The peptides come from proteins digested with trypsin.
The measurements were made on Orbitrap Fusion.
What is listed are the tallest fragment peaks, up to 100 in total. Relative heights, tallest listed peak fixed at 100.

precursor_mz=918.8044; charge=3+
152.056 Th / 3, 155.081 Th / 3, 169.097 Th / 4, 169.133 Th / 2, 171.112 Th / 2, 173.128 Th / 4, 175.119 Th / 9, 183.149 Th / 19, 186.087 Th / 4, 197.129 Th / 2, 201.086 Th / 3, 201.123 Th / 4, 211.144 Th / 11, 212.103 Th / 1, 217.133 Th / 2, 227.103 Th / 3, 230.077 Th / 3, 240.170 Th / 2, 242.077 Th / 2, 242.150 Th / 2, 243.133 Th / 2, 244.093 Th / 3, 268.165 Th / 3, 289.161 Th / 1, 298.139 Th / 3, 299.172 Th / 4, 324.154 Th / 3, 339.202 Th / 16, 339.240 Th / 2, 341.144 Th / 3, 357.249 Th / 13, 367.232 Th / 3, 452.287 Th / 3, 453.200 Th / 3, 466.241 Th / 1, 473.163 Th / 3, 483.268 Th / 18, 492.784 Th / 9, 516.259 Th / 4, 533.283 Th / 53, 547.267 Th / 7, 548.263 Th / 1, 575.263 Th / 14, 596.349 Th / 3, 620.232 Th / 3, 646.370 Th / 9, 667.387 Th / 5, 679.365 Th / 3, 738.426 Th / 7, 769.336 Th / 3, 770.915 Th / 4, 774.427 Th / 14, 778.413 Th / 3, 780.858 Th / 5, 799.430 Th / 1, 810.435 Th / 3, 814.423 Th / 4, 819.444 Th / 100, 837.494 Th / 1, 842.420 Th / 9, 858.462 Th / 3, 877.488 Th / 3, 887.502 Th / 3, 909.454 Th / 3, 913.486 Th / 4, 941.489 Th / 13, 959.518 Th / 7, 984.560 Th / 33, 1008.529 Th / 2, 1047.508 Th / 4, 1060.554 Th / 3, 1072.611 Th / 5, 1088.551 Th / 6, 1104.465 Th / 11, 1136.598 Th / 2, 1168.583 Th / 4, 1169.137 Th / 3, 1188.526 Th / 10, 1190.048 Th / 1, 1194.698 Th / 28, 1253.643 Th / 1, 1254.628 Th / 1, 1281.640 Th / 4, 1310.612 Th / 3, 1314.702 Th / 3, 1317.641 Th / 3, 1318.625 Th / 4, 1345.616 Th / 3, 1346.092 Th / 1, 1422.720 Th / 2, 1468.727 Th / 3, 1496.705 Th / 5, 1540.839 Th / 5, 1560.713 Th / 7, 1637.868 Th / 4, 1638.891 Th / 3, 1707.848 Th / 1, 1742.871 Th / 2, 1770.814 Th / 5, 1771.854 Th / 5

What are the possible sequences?
1. RDGM[Oxidation]VPGIVFGGDNEPLPIQIPFNR	0.99

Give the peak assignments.
- 175.119: y1
- 230.077: internal-GGD
- 268.165: internal-PGI
- 289.161: y2
- 339.202: internal-PIQ
- 341.144: internal-NEP
- 367.232: internal-VPGI
- 452.287: internal-LPIQ
- 492.784: y8^2
- 516.259: y4-NH3
- 533.283: y4
- 547.267: a5
- 575.263: b5
- 646.370: y5
- 774.427: y6
- 780.858: b15^2
- 814.423: a8
- 842.420: b8
- 877.488: b9-CH4SO
- 887.502: y7
- 913.486: a9
- 941.489: b9
- 984.560: y8
- 1060.554: a10
- 1088.551: b10
- 1194.698: y10
- 1281.640: b24-H2O^2
- 1317.641: b13
- 1496.705: b15-CH4SO
- 1560.713: b15

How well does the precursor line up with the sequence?
Calculation gives m/z 918.8059, hence an error of -1.7 ppm.

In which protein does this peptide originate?
Large ribosomal subunit protein bL25 (rplY, Q5LV90, Ruegeria pomeroyi), residues 26 to 50.

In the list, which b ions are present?
b5, b8, b9, b10, b13 and b15.

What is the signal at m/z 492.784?
What appears at m/z 492.784 is y8^2, namely the last 8 residues (PIQIPFNR), charge 2+.